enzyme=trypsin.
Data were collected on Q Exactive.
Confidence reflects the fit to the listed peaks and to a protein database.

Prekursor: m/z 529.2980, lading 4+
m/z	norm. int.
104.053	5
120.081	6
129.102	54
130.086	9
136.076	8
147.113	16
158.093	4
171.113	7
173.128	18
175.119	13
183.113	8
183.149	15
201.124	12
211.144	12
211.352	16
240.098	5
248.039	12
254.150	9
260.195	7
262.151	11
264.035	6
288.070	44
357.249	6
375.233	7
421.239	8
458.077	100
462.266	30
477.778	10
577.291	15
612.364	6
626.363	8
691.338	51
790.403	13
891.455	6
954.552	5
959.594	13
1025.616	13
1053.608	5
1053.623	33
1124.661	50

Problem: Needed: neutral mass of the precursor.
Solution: The neutral mass is 2113.163 Da, from (m/z − 1.00728) × 4.

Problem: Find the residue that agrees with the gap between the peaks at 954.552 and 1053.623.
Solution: Gap 99.071: valine (V), residue mass 99.068.

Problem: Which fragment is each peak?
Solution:
| m/z | ion |
|---|---|
| 175.119 | y(1) +R |
| 262.151 | y(2) +S |
| 375.233 | y(3) +I |
| 462.266 | y(4) +S |
| 577.291 | y(5) +D |
| 691.338 | y(6) +N |
| 790.403 | y(7) +V |
| 891.455 | y(8) +T |
| 421.239 | b(7) 2+ |
| 954.552 | b(8) +I |
| 477.778 | b(8) 2+ |
| 1053.623 | b(9) +V |
| 1124.661 | b(10) +A |
| 612.364 | b(11) 2+ +V |
| 158.093 | y(1)-NH3 |
| 136.076 | immonium Y |

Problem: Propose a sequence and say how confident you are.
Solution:
1) KYRPQAPIVAVTVNDSISR [99%]

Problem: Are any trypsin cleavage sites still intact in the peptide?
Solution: Number missed: 1, directly after K1.